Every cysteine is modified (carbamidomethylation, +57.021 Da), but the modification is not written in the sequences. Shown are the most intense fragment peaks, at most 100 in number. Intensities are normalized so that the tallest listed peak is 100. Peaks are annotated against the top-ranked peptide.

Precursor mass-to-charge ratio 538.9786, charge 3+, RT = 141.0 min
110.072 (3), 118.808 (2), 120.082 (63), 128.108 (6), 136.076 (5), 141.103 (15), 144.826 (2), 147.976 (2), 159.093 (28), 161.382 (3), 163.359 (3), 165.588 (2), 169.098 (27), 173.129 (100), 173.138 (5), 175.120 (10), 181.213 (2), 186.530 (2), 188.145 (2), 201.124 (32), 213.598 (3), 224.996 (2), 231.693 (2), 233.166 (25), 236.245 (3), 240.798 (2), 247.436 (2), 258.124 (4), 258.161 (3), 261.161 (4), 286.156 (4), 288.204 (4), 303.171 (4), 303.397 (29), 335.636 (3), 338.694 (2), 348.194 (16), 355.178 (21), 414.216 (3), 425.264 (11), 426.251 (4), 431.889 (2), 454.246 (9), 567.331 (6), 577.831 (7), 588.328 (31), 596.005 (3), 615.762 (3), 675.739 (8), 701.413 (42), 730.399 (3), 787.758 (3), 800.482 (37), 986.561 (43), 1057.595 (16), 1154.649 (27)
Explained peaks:
- 175.120: y(1)
- 288.204: y(2)
- 425.264: y(3)
- 588.328: y(4)
- 701.413: y(5)
- 800.482: y(6)
- 986.561: y(7)
- 1057.595: y(8)
- 1154.649: y(9)
- 577.831: y(9) 2+
- 201.124: b(2)
- 348.194: b(3)
- 286.156: y(4)-NH3 2+
- 173.129: a(2)
- 141.103: PA-CO internal
- 169.098: PA internal
- 233.166: LF-CO internal
- 258.124: AW internal
- 261.161: LF internal
- 355.178: PAW internal
- 414.216: LYH internal
- 454.246: PAWV internal
- 567.331: PAWVL internal
- 730.399: PAWVLY internal
- 110.072: immonium H
- 120.082: immonium F
- 136.076: immonium Y
- 159.093: immonium W
Rank 1: SLFIPAWVLYHIR [0.99]
Formula: C81H119N19O16
Theoretical neutral mass: 1613.9082 Da
Precursor mass error: +3.6 ppm
Matched intensity: 84%
Bond coverage: 11 of 12
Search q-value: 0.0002
Protein: Cytochrome c oxidase subunit 8, isoform A (COX8, Q9VP19)
Position in protein: 50-62
Organism: Drosophila melanogaster
Precursor neutral mass: 1613.914 Da
Order not shown by the fragments: S1-L2

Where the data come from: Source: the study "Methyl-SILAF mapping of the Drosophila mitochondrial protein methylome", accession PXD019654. Organism(s): Drosophila melanogaster. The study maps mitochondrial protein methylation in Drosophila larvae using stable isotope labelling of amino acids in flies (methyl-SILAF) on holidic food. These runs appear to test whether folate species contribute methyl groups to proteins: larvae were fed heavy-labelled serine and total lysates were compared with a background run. Proteins were cut into peptides with trypsin. Fragmentation: HCD.